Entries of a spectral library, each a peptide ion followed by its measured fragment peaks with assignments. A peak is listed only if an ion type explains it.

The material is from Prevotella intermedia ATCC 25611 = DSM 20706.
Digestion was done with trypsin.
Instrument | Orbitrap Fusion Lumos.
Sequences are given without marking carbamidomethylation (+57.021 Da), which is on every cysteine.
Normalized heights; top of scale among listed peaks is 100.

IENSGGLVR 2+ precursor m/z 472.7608
- 86.096	88 = immonium L/I
- 87.055	2 = immonium N
- 102.054	5 = immonium E
- 143.118	2 = internal-GL-CO
- 171.112	10 = internal-GL
- 175.119	20 = y(1)
- 202.082	4 = internal-NS
- 215.139	53 = a(2)
- 225.122	2 = b(2)-H2O
- 226.082	3 = internal-EN-H2O
- 243.134	28 = b(2)
- 244.092	3 = internal-EN
- 270.181	2 = internal-GLV
- 274.188	4 = y(2)
- 339.168	12 = b(3)-H2O
- 357.177	3 = b(3)
- 444.293	8 = y(4)
- 501.314	18 = y(5)
- 588.346	22 = y(6)
- 684.373	3 = y(7)-H2O
- 685.363	14 = y(7)-NH3
- 702.389	100 = y(7)
- 813.421	7 = y(8)-H2O
- 814.407	14 = y(8)-NH3
- 831.431	39 = y(8)
Conf.: secure, 99%

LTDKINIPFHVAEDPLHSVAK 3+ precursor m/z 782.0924
- 110.071	55 = immonium H
- 129.102	27 = y(1)-H2O
- 147.112	9 = y(1)
- 187.144	17 = a(2)
- 215.139	11 = b(2)
- 218.150	12 = y(2)
- 228.134	10 = internal-IN
- 237.134	7 = internal-HV
- 244.129	23 = internal-DK
- 317.218	8 = y(3)
- 382.187	12 = internal-PFH
- 404.250	18 = y(4)
- 440.250	6 = b(4)-H2O
- 458.261	15 = b(4)
- 481.255	8 = internal-PFHV
- 533.785	6 = y(10)++
- 541.309	15 = y(5)
- 553.335	7 = b(5)-H2O
- 571.344	22 = b(5)
- 590.330	45 = b(10)++
- 605.341	6 = internal-PLHSVA
- 639.864	14 = b(11)++
- 651.844	23 = y(12)++
- 672.373	8 = y(18)+++
- 685.388	21 = b(6)
- 744.399	12 = y(20)+++
- 751.446	71 = y(7)
- 773.904	53 = y(14)++
- 776.090	16 = p-H2O+++
- 797.417	15 = b(14)++
- 798.472	37 = b(7)
- 830.446	9 = y(15)++
- 866.472	17 = y(8)
- 887.468	30 = y(16)++
- 902.484	10 = b(16)++
- 944.010	25 = y(17)++
- 995.516	24 = y(9)
- 1008.056	9 = y(18)++
- 1014.598	7 = a(9)
- 1042.593	46 = b(9)
- 1048.543	7 = y(10)-H2O
- 1065.571	18 = y(19)++
- 1066.554	100 = y(10)
- 1165.621	49 = y(11)
- 1302.677	9 = y(12)
- 1546.798	19 = y(14)
Conf.: secure, 99%

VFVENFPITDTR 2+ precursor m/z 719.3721
- 120.080	23 = immonium F
- 219.149	59 = a(2)
- 247.144	66 = b(2)
- 276.166	48 = y(2)
- 343.160	15 = internal-VEN
- 490.229	10 = internal-FVEN
- 702.378	100 = y(6)
- 849.443	17 = y(7)
- 963.487	45 = y(8)
- 1092.531	49 = y(9)
- 1191.598	36 = y(10)
Conf.: secure, 99%

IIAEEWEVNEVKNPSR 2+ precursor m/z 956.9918
- 159.091	9 = immonium W
- 175.118	17 = y(1)
- 185.128	10 = internal-IA
- 199.180	65 = a(2)
- 201.087	22 = internal-AE
- 227.175	46 = b(2)
- 259.092	7 = internal-EE
- 298.212	35 = b(3)
- 314.171	14 = internal-IAE
- 316.129	16 = internal-EW
- 330.129	29 = internal-AEE
- 359.204	55 = y(3)
- 399.259	7 = a(4)
- 427.162	9 = internal-EEW-H2O
- 427.255	13 = b(4)
- 443.214	21 = internal-IAEE
- 445.172	11 = internal-EEW
- 456.222	10 = y(4)-NH3
- 473.246	45 = y(4)
- 516.207	7 = internal-AEEW
- 521.786	9 = y(9)++
- 556.297	14 = b(5)
- 601.342	35 = y(5)
- 700.409	36 = y(6)
- 734.866	7 = y(12)-H2O++
- 743.869	7 = y(12)++
- 808.387	8 = y(13)++
- 829.450	19 = y(7)
- 843.906	29 = y(14)++
- 871.419	17 = b(7)
- 900.452	13 = y(15)++
- 926.471	17 = y(8)-NH3
- 943.494	90 = y(8)
- 970.485	6 = b(8)
- 1042.563	86 = y(9)
- 1153.596	8 = y(10)-H2O
- 1154.580	8 = y(10)-NH3
- 1171.606	88 = y(10)
- 1357.684	100 = y(11)
- 1486.724	44 = y(12)
- 1615.767	26 = y(13)
- 1686.806	60 = y(14)
Conf.: secure, 99%

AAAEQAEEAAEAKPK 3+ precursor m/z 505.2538
- 101.071	10 = immonium Q
- 102.055	17 = immonium E
- 115.086	72 = a(2)
- 129.102	100 = y(1)-H2O
- 130.086	20 = y(1)-NH3
- 143.081	78 = b(2)
- 147.113	44 = y(1)
- 173.092	23 = internal-AE-CO
- 200.139	9 = internal-AK
- 201.087	43 = internal-AE
- 214.118	15 = b(3)
- 226.155	8 = y(2)-H2O
- 240.098	10 = internal-EQ-H2O
- 244.165	52 = y(2)
- 258.108	10 = internal-EQ
- 259.092	8 = internal-EE
- 272.124	13 = internal-AAE
- 311.135	11 = internal-AEQ-H2O
- 312.119	10 = internal-AEE-H2O
- 329.145	28 = internal-AEQ
- 330.129	10 = internal-AEE
- 343.161	13 = b(4)
- 372.260	15 = y(3)
- 400.182	12 = internal-AAEQ
- 443.297	29 = y(4)
- 471.220	10 = b(5)
- 477.747	8 = y(9)-H2O++
- 522.272	16 = y(10)++
- 572.340	31 = y(5)
- 577.295	25 = y(11)-H2O++
- 577.791	36 = y(11)-NH3++
- 586.301	22 = y(11)++
- 641.817	20 = y(12)-H2O++
- 643.377	46 = y(6)
- 650.822	13 = y(12)++
- 671.300	8 = b(7)
- 686.340	46 = y(13)++
- 714.413	42 = y(7)
- 721.858	13 = y(14)++
- 800.341	12 = b(8)
- 843.455	35 = y(8)
- 972.497	34 = y(9)
- 1043.534	37 = y(10)
Conf.: secure, 99%

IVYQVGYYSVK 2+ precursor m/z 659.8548
- 101.071	3 = immonium Q
- 129.102	3 = y(1)-H2O
- 130.086	2 = y(1)-NH3
- 136.075	57 = immonium Y
- 147.113	7 = y(1)
- 185.165	100 = a(2)
- 200.139	2 = internal-QV-CO
- 213.160	54 = b(2)
- 228.134	2 = internal-QV
- 235.144	6 = internal-VY-CO
- 246.181	5 = y(2)
- 263.139	3 = internal-VY
- 264.134	2 = internal-YQ-CO
- 292.129	48 = internal-YQ
- 320.161	4 = internal-VGY
- 333.213	15 = y(3)
- 376.223	6 = b(3)
- 384.155	3 = internal-GYY
- 391.198	15 = internal-VYQ
- 448.218	3 = internal-YQVG
- 463.242	7 = y(8)-H2O++
- 471.187	4 = internal-GYYS
- 483.223	2 = internal-VGYY
- 490.266	2 = internal-VYQV
- 496.276	20 = y(4)
- 504.282	6 = b(4)
- 545.266	3 = y(9)-NH3++
- 603.350	2 = b(5)
- 716.361	75 = y(6)
- 815.429	77 = y(7)
- 925.477	5 = y(8)-H2O
- 926.462	28 = y(8)-NH3
- 943.486	26 = y(8)
- 1088.538	3 = y(9)-H2O
- 1106.549	87 = y(9)
- 1205.618	11 = y(10)
Conf.: secure, 99%